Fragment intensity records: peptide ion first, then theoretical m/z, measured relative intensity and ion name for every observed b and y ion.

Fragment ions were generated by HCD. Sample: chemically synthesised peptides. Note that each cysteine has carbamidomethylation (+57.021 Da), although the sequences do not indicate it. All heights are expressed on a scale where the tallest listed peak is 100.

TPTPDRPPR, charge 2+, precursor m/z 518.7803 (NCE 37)
175.1190 (I=36) "y(1)+"
199.1077 (I=77) "b(2)+"
263.1664 (I=100) "y(4)++"
272.1717 (I=7) "y(2)+"
300.1554 (I=21) "b(3)+"
334.6718 (I=3) "b(6)++"
369.2245 (I=79) "y(3)+"
419.7301 (I=21) "y(7)++"
468.2565 (I=71) "y(8)++"
512.2351 (I=21) "b(5)+"
525.3256 (I=60) "y(4)+"
640.3525 (I=9) "y(5)+"
668.3362 (I=16) "b(6)+"
737.4053 (I=37) "y(6)+"
838.4530 (I=14) "y(7)+"
862.4418 (I=3) "b(8)+"

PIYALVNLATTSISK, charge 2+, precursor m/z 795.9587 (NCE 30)
147.1128 (I=14) "y(1)+"
211.1441 (I=100) "b(2)+"
234.1448 (I=26) "y(2)+"
347.2289 (I=9) "y(3)+"
374.2074 (I=53) "b(3)+"
434.2609 (I=13) "y(4)+"
445.2445 (I=93) "b(4)+"
517.2980 (I=4) "y(10)++"
535.3086 (I=14) "y(5)+"
558.3286 (I=44) "b(5)+"
636.3563 (I=25) "y(6)+"
657.3970 (I=16) "b(6)+"
707.3934 (I=42) "y(7)+"
771.4399 (I=5) "b(7)+"
820.4775 (I=24) "y(8)+"
884.5240 (I=13) "b(8)+"
934.5204 (I=83) "y(9)+"
955.5612 (I=6) "b(9)+"
1033.5887 (I=82) "y(10)+"
1146.6729 (I=50) "y(11)+"
1217.7100 (I=39) "y(12)+"
1380.7733 (I=73) "y(13)+"
1493.8574 (I=6) "y(14)+"

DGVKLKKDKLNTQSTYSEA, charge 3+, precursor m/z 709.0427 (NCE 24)
219.0975 (I=17) "y(2)+"
306.1296 (I=20) "y(3)+"
469.1929 (I=6) "y(4)+"
734.9277 (I=22) "b(13)++"
778.4437 (I=13) "b(14)++"
828.9676 (I=45) "b(15)++"
910.4993 (I=98) "b(16)++"
954.0153 (I=100) "b(17)++"
1018.5366 (I=30) "b(18)++"

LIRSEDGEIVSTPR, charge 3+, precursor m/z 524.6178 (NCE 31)
175.1190 (I=6) "y(1)+"
227.1754 (I=1) "b(2)+"
272.1717 (I=8) "y(2)+"
280.1635 (I=3) "y(5)++"
373.2194 (I=13) "y(3)+"
383.2765 (I=2) "b(3)+"
450.7247 (I=8) "b(8)++"
460.2514 (I=100) "y(4)+"
507.2667 (I=2) "b(9)++"
559.3198 (I=89) "y(5)+"
599.3511 (I=4) "b(5)+"
672.4039 (I=19) "y(6)+"
714.3781 (I=13) "b(6)+"
771.3995 (I=15) "b(7)+"
900.4421 (I=100) "b(8)+"
1013.5262 (I=29) "b(9)+"

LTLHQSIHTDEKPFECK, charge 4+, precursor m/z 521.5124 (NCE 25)
147.1128 (I=6) "y(1)+"
215.1390 (I=24) "b(2)+"
307.1435 (I=15) "y(2)+"
340.6573 (I=29) "y(5)++"
340.6899 (I=2) "b(6)++"
404.7047 (I=3) "y(6)++"
430.8643 (I=20) "y(10)+++"
436.1860 (I=4) "y(3)+"
465.2820 (I=4) "b(4)+"
465.7614 (I=10) "b(8)++"
468.5590 (I=4) "y(11)+++"
469.2260 (I=26) "y(7)++"
497.5696 (I=4) "y(12)+++"
500.9317 (I=7) "b(13)+++"
526.7395 (I=7) "y(8)++"
540.2559 (I=12) "y(13)+++"
573.7988 (I=53) "b(10)++"
577.2634 (I=25) "y(9)++"
583.2545 (I=4) "y(4)+"
585.9421 (I=82) "y(14)+++"
592.9687 (I=12) "b(15)+++"
623.6368 (I=100) "y(15)+++"
638.3200 (I=17) "b(11)++"
645.7928 (I=17) "y(10)++"
646.3123 (I=14) "b(16)+++"
657.3194 (I=66) "y(16)+++"
680.3073 (I=24) "y(5)+"
702.3675 (I=18) "b(12)++"
745.8508 (I=5) "y(12)++"
793.4567 (I=6) "b(7)+"
809.8801 (I=10) "y(13)++"
878.4096 (I=3) "y(14)++"